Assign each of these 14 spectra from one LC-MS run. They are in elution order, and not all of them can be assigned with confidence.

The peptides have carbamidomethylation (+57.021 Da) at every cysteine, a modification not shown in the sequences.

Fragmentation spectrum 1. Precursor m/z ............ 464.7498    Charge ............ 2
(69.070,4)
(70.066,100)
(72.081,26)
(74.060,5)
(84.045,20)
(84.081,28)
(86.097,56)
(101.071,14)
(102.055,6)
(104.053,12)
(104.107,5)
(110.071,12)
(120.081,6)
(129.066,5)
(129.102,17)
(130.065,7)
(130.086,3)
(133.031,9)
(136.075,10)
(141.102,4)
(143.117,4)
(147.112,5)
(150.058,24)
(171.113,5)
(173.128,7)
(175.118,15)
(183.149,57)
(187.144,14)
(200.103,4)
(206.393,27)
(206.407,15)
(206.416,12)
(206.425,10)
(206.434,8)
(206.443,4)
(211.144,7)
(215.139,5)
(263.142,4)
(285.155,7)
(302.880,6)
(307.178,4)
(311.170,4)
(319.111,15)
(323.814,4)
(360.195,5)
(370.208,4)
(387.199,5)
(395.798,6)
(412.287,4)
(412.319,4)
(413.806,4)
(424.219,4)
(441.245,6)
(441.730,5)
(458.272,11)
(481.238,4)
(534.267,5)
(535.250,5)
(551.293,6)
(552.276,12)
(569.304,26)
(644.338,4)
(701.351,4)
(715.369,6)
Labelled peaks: y1 +M at 150.06, y2 +I at 263.14, y3 +P at 360.20, b1 +(ac)-K at 171.11, b3 +AQ at 370.21, b4 +A at 441.25, b5 +Q at 569.30, b5(2+) at 285.16, b4-NH3 at 424.22, b5-H2O at 551.29, b5-NH3 at 552.28, a1 at 143.12, imm P at 70.07, imm Q-NH3 at 84.05, imm K-NH3 at 84.08, imm L/I at 86.10, imm Q at 101.07, imm M at 104.05
Plausible peptides: {"(ac)-KAQAQPIM": "more likely than not"}

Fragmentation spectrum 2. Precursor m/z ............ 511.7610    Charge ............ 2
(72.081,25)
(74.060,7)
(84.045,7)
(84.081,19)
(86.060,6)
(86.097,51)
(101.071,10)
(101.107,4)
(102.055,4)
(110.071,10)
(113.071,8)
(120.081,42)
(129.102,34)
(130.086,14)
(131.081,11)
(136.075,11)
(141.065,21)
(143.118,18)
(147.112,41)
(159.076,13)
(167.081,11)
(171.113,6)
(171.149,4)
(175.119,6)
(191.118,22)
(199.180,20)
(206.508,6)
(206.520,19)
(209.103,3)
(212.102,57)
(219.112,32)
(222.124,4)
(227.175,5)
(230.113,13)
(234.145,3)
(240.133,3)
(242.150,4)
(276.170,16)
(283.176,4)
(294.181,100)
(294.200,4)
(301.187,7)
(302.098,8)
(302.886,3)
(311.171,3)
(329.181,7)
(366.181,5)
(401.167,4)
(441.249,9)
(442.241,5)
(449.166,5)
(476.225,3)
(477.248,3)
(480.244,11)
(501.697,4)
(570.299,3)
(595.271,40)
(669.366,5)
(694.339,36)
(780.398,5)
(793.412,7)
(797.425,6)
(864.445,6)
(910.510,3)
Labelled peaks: y1 +K at 147.11, y2 +F at 294.18, y4 +GE at 480.24, y5 +N(deam) at 595.27, y6 +V at 694.34, y7 +V at 793.41, y8 +A at 864.45, b2 +GT at 159.08, b3 +A at 230.11, b4 +V at 329.18, y1-H2O at 129.10, y1-NH3 at 130.09, y2-H2O at 276.17, b2-H2O at 141.07, b3-H2O at 212.10, b4-H2O at 311.17, a2 at 131.08, a4 at 301.19, int AV-CO at 143.12, int AV at 171.11, int N(deam)GE at 302.10, int VN(deam)GE at 401.17, int N(deam)GEF at 449.17, imm V at 72.08, imm T at 74.06, imm E-H2O at 84.05, imm K-NH3 at 84.08, imm K at 101.11, imm E at 102.06, imm F at 120.08
Plausible peptides: {"GTAVVN(deam)GEFK": "almost certain"}

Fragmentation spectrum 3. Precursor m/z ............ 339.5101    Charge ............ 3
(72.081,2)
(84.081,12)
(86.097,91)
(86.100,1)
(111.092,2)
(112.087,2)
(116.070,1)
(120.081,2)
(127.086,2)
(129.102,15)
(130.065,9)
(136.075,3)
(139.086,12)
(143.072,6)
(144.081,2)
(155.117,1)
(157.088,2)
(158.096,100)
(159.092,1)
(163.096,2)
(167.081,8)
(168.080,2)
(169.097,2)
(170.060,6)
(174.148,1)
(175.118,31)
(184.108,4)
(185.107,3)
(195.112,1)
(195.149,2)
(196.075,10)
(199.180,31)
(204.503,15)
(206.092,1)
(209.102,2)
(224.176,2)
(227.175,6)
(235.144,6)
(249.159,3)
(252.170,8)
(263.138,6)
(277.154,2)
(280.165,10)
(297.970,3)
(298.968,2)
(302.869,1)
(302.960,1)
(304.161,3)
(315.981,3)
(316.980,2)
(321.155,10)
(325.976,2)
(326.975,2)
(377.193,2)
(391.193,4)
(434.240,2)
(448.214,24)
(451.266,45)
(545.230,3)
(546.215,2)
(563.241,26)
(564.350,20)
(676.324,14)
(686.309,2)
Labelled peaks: y1 +R at 175.12, y2 +E at 304.16, y3 +S at 391.19, y4 +G at 448.21, y5 +D at 563.24, y6 +I at 676.32, y5-H2O at 545.23, y5-NH3 at 546.22, a1 at 185.11, imm K-NH3 at 84.08, imm L/I at 86.10, imm R-NH3 at 112.09, imm W at 159.09
Plausible peptides: {"(+26)-WKIDGSER": "highly likely"}

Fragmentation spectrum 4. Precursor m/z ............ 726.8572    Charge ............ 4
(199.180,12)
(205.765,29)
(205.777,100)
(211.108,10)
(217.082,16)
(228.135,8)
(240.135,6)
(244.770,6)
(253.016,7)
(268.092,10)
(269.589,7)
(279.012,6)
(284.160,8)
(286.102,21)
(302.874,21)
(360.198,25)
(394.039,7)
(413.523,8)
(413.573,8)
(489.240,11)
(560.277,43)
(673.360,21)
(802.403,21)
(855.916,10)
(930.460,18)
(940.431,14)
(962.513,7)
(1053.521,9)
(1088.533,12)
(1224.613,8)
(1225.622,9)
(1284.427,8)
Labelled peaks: y3 +GQR at 360.20, y4 +E at 489.24, y5 +A at 560.28, y6 +L at 673.36, y7 +E at 802.40, y8 +Q at 930.46, y10 +SA at 1088.53, b2 +SE at 217.08, int PVS at 284.16
Plausible peptides: {"SEPVSVQKPTVTSVCSESAQELAEGQR selected as M+1": "highly likely"}

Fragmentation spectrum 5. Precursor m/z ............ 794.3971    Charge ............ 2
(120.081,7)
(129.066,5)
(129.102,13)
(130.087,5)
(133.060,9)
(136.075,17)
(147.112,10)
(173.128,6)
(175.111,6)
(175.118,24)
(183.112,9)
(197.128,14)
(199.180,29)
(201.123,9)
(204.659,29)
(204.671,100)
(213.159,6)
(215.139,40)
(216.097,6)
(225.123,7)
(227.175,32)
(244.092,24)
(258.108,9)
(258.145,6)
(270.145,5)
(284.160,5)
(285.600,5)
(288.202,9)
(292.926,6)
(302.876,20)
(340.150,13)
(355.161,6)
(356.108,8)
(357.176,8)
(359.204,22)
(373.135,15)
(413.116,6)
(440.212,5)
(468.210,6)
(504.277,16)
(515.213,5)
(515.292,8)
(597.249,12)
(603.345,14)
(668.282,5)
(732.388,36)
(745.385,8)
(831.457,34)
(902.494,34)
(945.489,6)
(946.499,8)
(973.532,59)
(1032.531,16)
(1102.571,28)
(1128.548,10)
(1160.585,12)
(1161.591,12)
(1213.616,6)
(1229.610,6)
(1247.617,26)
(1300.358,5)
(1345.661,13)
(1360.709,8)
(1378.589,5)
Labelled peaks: y1 +R at 175.12, y2 +L at 288.20, y4 +SQ(deam) at 504.28, y5 +V at 603.35, y6 +E at 732.39, y7 +V at 831.46, y8 +A at 902.49, y9 +A at 973.53, y10 +E at 1102.57, y12 +DQ at 1345.66, y11-NH3 at 1213.62, b2-H2O at 225.12, b3-H2O at 340.15, b4-H2O at 468.21, b5-H2O at 597.25, b6-H2O at 668.28, a2 at 215.14, int IDQ at 357.18, int DQE at 373.14
Plausible peptides: {"EIDQEAAVEVSQ(deam)LR": "almost certain"}

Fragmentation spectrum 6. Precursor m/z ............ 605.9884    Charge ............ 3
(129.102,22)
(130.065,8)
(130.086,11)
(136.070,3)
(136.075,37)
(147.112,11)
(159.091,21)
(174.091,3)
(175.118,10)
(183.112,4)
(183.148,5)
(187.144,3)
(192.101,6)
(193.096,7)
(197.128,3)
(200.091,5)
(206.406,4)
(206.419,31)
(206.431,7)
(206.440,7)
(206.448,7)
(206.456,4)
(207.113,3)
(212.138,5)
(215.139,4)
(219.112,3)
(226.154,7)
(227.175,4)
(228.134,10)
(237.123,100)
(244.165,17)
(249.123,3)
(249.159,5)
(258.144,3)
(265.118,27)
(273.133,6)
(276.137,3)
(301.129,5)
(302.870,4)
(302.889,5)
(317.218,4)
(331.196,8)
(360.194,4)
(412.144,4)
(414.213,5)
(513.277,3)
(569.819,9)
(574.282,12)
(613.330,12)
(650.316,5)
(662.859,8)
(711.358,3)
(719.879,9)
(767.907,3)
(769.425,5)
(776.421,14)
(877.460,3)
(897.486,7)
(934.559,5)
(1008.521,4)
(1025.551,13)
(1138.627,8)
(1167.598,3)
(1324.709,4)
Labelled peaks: y1 +K at 147.11, y2 +P at 244.17, y6 at 613.33, y7 +R at 769.43, y8 +Q at 897.49, y9 +Q at 1025.55, y9(2+) at 513.28, y10 +L at 1138.63, y10(2+) at 569.82, y11 +W at 1324.71, y11(2+) at 662.86, y12(2+) +N at 719.88, y13(2+) +L at 776.42, b2 +TY at 265.12, y1-H2O at 129.10, y1-NH3 at 130.09, y2-H2O at 226.15, y9-NH3 at 1008.52, y13-NH3(2+) at 767.91, b3-H2O at 360.19, a2 at 237.12, int LN at 228.13, int NW-CO at 273.13, int NW at 301.13, int LNW at 414.21, imm Y at 136.08, imm W at 159.09
Plausible peptides: {"TYLNWLQQRP(ox)GQAPK": "about even"}

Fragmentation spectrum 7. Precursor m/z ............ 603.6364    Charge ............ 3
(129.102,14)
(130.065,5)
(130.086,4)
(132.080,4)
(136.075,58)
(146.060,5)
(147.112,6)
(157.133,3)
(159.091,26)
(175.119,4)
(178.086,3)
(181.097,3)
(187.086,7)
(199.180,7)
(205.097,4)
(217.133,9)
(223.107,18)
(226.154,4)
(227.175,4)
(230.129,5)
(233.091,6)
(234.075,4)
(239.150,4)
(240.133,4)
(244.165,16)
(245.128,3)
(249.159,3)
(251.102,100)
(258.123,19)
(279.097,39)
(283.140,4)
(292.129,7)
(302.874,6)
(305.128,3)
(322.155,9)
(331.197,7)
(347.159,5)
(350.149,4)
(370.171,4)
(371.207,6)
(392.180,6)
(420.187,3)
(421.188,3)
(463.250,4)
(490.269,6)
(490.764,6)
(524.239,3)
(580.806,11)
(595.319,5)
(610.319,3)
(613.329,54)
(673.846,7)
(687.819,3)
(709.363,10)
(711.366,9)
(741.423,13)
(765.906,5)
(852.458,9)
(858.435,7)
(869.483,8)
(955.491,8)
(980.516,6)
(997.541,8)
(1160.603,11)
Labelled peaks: y1 +K at 147.11, y2 +P at 244.17, y3 +S at 331.20, y4(2+) +Q at 230.13, y6 +PG at 613.33, y7 +K at 741.42, y8 +Q at 869.48, y9 +Q at 997.54, y10 +Y at 1160.60, y10(2+) at 580.81, y11(2+) +W at 673.85, y12(2+) +A at 709.36, y13(2+) +L at 765.91, b2 +N(deam)Y at 279.10, b3 +L at 392.18, y1-H2O at 129.10, y1-NH3 at 130.09, y2-H2O at 226.15, y6-H2O at 595.32, y8-NH3 at 852.46, y9-NH3 at 980.52, y9-H2O(2+) at 490.27, y9-NH3(2+) at 490.76, a2 at 251.10, int AW at 258.12, int PGQ at 283.14, int YQ at 292.13, int WY-CO at 322.16, int WY at 350.15, int PGQS at 370.17, int LAW at 371.21, int YQQ at 420.19, int AWY at 421.19, imm Y at 136.08, imm W at 159.09
Plausible peptides: {"N(deam)YLAWYQQKPGQSPK": "almost certain"}

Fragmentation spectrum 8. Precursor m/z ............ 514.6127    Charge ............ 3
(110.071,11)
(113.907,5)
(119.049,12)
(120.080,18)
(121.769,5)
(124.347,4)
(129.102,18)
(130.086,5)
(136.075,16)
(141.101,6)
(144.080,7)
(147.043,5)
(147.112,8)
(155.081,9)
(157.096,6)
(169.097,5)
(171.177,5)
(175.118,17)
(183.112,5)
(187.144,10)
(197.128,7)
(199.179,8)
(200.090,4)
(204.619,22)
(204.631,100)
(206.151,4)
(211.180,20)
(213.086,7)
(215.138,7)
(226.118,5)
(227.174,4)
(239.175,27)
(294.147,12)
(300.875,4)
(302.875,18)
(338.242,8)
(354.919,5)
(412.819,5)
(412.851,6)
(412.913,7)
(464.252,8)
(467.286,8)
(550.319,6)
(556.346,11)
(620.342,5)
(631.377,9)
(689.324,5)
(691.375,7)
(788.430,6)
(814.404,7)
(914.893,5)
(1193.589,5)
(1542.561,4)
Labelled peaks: y1 +K at 147.11, y2 +M(ox) at 294.15, y4 +AV at 464.25, y6 +GV at 620.34, y7 +A at 691.38, y8 +P at 788.43, b2 +(+26)-VL at 239.18, b3 +V at 338.24, b4 +E at 467.29, y1-H2O at 129.10, y1-NH3 at 130.09, y6-CH4SO at 556.35, b5-H2O at 550.32, a2 at 211.18, int GPA at 226.12
Plausible peptides: {"(+26)-VLVETEGPAGVAVM(ox)K": "highly likely"}

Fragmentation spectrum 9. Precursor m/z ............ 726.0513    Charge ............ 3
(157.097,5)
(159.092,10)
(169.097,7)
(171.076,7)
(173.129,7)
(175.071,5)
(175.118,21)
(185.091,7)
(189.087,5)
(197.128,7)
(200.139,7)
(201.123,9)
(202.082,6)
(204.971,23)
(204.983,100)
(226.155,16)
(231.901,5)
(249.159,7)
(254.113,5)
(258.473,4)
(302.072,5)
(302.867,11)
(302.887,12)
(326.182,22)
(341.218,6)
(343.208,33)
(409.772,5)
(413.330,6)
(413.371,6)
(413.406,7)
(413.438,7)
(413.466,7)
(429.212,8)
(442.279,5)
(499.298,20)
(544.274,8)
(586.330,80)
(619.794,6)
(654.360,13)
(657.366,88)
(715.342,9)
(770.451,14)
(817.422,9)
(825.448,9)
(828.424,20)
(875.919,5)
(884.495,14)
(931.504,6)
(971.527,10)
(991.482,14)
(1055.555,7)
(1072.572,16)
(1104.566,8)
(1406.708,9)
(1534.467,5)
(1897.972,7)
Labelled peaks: y1 +R at 175.12, y3 +PA at 343.21, y4 +V at 442.28, y5 +G at 499.30, y6 +S at 586.33, y7 +A at 657.37, y8 +L at 770.45, y9 +N at 884.50, y10 +S at 971.53, y11 +T at 1072.57, b2 +SS at 175.07, b6 at 715.34, b7 +I at 828.42, b8 +Y at 991.48, b9 +L at 1104.57, y3-NH3 at 326.18, y11-NH3 at 1055.56, b3-H2O at 254.11, b9-NH3(2+) at 544.27, int GV at 157.10, int PA at 169.10, int TS-H2O at 171.08, int SP at 185.09, int TS at 189.09, int VP at 197.13, int SN at 202.08, int PK at 226.16, int PW(diox)I at 429.21, int PKPW(diox)I at 654.36, int PKPW(diox)IY at 817.42, imm W at 159.09
Plausible peptides: {"SSPKPW(diox)IYLTSNLASGVPAR": "highly likely"}

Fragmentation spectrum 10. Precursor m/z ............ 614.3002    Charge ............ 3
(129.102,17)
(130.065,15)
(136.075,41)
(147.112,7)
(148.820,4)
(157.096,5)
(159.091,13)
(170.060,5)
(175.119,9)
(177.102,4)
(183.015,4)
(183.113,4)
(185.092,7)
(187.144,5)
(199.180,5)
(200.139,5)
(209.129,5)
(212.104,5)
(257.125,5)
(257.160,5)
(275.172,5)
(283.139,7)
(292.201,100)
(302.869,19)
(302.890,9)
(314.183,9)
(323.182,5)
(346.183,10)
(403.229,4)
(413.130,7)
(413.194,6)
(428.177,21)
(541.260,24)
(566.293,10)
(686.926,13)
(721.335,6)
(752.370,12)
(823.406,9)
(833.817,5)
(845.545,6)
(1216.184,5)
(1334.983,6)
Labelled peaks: y1 +K at 147.11, y2 +Q at 275.17, y3 +Q at 403.23, y4 +Y at 566.29, y5 +W at 752.37, y6 +A at 823.41, b2 +(+26)-AS at 185.09, b4 +EN at 428.18, b5 +I at 541.26, y1-H2O at 129.10, y2-H2O at 257.16, a2 at 157.10, imm Y at 136.08, imm W at 159.09
Plausible peptides: {"(+26)-ASENIYSNLAWYQQK": "highly likely"}

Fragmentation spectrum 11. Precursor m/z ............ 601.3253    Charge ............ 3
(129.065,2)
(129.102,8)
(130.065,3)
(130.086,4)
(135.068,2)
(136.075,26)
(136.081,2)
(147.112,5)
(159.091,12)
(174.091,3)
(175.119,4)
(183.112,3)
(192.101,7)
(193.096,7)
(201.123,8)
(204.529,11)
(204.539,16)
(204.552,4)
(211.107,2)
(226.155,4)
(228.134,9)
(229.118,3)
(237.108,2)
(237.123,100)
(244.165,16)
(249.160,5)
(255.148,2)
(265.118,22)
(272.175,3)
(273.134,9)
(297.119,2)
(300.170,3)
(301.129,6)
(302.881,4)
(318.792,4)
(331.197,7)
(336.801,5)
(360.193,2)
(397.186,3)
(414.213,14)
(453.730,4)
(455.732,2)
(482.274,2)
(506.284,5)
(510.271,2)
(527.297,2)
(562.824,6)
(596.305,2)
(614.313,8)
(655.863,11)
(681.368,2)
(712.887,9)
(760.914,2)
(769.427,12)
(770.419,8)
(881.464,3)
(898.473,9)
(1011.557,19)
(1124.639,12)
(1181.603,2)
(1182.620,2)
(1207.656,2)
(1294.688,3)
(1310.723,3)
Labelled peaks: y1 +K at 147.11, y2 +P at 244.17, y3 +S at 331.20, y6 +PGQ(deam) at 614.31, y7 +R at 770.42, y8 +Q at 898.47, y9 +L at 1011.56, y9(2+) at 506.28, y10 +L at 1124.64, y10(2+) at 562.82, y11 +W at 1310.72, y11(2+) at 655.86, y12(2+) +N at 712.89, y13(2+) +L at 769.43, b2 +TY at 265.12, y1-H2O at 129.10, y1-NH3 at 130.09, y2-H2O at 226.16, y6-H2O at 596.31, y13-NH3(2+) at 760.91, b3-H2O at 360.19, a2 at 237.12, int LN at 228.13, int WL-CO at 272.18, int NW-CO at 273.13, int WL at 300.17, int NW at 301.13, int LNW at 414.21, int LNWL at 527.30, imm Y at 136.08, imm W at 159.09
Plausible peptides: {"TYLNWLLQRPGQ(deam)SPK": "highly likely"}

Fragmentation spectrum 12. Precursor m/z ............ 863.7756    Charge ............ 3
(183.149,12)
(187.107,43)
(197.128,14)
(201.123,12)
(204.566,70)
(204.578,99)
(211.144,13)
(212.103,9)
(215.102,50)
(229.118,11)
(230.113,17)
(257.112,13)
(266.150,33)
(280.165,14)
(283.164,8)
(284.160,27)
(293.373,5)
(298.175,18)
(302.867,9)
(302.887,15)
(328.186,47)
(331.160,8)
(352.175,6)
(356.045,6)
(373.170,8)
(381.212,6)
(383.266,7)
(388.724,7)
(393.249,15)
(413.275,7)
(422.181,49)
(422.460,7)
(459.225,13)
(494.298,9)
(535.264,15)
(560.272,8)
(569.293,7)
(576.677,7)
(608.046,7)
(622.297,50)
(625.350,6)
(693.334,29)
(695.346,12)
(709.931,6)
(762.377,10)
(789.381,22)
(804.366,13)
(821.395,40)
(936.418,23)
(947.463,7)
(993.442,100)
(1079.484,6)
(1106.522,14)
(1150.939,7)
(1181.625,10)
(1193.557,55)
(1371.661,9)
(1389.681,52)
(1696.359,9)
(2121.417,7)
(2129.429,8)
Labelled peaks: y3 +SCR at 422.18, y4 +I at 535.26, y5 +S at 622.30, y6 +A at 693.33, y7 +Q at 821.40, y8 +D at 936.42, y9 +G at 993.44, y10 +L at 1106.52, y11 +S at 1193.56, y13 +PV at 1389.68, y13(2+) at 695.35, b2 +DV at 215.10, b3 +L at 328.19, b4 +M at 459.23, b5 +T at 560.27, b7 +QT at 789.38, y7-NH3 at 804.37, y13-H2O at 1371.66, b11-H2O at 1181.63, a2 at 187.11, int PL-CO at 183.15, int PV at 197.13, int LS at 201.12, int PL at 211.14, int TQ-H2O at 212.10, int TQ at 230.11, int PVS-H2O at 266.15, int PLS-H2O at 280.17, int PVS at 284.16, int PLS at 298.18, int TQT at 331.16, int SLGD at 373.17, int PVSLGD at 569.29
Plausible peptides: {"DVLMTQTPLSLPVSLGDQASISCR selected as M+1": "highly likely"}

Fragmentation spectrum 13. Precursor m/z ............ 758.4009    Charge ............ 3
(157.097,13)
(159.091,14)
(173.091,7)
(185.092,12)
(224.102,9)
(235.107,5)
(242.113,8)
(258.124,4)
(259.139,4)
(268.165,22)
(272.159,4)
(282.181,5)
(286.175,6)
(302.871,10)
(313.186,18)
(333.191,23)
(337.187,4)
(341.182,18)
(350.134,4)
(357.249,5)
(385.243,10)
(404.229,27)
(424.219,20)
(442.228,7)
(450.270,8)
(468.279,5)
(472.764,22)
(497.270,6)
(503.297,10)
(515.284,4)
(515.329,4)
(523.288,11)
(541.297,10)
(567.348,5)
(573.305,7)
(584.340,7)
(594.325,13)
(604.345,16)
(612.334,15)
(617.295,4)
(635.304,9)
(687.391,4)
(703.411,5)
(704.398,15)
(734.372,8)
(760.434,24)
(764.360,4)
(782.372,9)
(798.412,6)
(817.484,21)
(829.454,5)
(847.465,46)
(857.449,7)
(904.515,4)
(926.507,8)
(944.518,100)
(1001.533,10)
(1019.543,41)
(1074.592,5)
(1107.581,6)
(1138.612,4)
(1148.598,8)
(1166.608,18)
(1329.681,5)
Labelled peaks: y3 +SAR at 333.19, y4 +A at 404.23, b3 +AVP at 268.17, b11(2+) at 515.28, b4-H2O at 337.19
Plausible peptides: {"AVPSARAHPAAGAVPGAPAMSASAR selected as M+2": "less likely", "IASLTIPAMCSRELVSLGGQVA": "less likely"}
More than one peptide fits the precursor and some of the fragments.

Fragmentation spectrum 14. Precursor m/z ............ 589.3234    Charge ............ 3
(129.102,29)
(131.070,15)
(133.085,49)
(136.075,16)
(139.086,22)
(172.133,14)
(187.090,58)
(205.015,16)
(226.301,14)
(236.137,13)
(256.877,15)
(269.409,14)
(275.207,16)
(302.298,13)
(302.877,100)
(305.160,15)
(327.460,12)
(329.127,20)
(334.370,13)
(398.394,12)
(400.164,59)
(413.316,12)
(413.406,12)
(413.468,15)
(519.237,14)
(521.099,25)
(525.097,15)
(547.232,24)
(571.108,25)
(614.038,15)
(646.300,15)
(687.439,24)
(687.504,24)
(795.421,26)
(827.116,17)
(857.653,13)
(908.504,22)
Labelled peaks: y2 +KK at 275.21, y6 at 795.42, y7 +L at 908.50, b4 at 329.13, b5 +A at 400.16, b6 +F at 547.23, b7 +V at 646.30, y1-H2O at 129.10, a2 at 187.09, a6 at 519.24, imm Y at 136.08
Plausible peptides: {"(+26)-GMGGAFVLVLYDEIKK": "about even"}

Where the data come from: Sample species: Mus musculus. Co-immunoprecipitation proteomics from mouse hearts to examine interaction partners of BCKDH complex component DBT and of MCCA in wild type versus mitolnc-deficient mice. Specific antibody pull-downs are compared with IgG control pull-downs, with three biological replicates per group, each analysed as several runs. Conditions of this sample: genotype: wild type; treatment: IgG control pull-down. Peptides were produced with trypsin as the protease. The peptide ions were fragmented by HCD; the mass spectrometer was Q Exactive.